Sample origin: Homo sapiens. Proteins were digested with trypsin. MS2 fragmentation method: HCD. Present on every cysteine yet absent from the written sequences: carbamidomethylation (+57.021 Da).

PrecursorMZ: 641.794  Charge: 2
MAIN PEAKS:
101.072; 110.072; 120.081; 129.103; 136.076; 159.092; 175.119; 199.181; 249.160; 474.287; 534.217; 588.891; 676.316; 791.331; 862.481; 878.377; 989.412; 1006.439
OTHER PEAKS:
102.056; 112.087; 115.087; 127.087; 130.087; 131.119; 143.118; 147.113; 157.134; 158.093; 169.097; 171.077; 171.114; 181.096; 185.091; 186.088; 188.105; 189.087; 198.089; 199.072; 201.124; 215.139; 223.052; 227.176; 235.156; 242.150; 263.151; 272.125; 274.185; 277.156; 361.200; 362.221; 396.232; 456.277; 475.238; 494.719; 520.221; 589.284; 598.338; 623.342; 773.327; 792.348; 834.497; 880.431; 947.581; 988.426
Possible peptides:
* YLQSN[Deamidated]SNNWR (confidence 0.99)
PTMs: deamidation on N5
Formula: C55H79N17O19
Intensity explained: 53%
Bond coverage: 7 of 9
From protein: E3 ubiquitin-protein ligase HUWE1 (HUWE1, Q7Z6Z7)
Residues: 1609-1618
Order not shown by the fragments: Y1-L2, S4-N5
Assigned peaks:
m/z 101.072: Imm-Q
m/z 112.087: Imm-R-NH3
m/z 136.076: Imm-Y
m/z 158.093: y1-NH3
m/z 159.092: Imm-W
m/z 175.119: y1
m/z 242.150: internal-LQ
m/z 249.160: a2
m/z 277.156: b2
m/z 361.200: y2
m/z 475.238: y3
m/z 494.719: y8-H2O++
m/z 589.284: y4
m/z 676.316: y5
m/z 773.327: y6-H2O
m/z 878.377: y7
m/z 988.426: y8-H2O
m/z 989.412: y8-NH3
m/z 1006.439: y8